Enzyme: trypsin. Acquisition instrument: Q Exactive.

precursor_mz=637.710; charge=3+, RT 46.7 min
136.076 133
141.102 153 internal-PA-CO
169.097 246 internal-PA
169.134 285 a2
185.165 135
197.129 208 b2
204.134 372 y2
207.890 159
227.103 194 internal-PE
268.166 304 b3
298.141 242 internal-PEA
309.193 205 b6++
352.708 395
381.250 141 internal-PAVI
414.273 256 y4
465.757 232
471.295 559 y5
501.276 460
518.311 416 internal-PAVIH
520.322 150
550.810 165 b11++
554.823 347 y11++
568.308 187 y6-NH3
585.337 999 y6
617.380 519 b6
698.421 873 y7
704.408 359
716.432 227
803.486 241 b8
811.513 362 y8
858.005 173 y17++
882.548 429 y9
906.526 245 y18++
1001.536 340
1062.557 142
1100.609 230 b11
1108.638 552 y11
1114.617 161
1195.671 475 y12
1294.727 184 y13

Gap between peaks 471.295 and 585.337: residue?
The difference is 114.042, which corresponds to asparagine (N), residue mass 114.043.

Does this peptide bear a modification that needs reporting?
No, there is none to report.

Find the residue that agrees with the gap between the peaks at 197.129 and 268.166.
The match is alanine (A): gap 71.037, residue mass 71.037.

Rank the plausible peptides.
* VPAVIHVSPEALLNGPLGK [0.99]

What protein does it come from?
Phosphogluconate dehydratase (edd, A0A102HRJ5, Burkholderia ubonensis), residues 522 to 540.

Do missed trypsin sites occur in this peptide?
No missed sites.

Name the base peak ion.
The peak at m/z 585.337 is assigned to y6, which represents the last 6 residues (NGPLGK), charge 1+.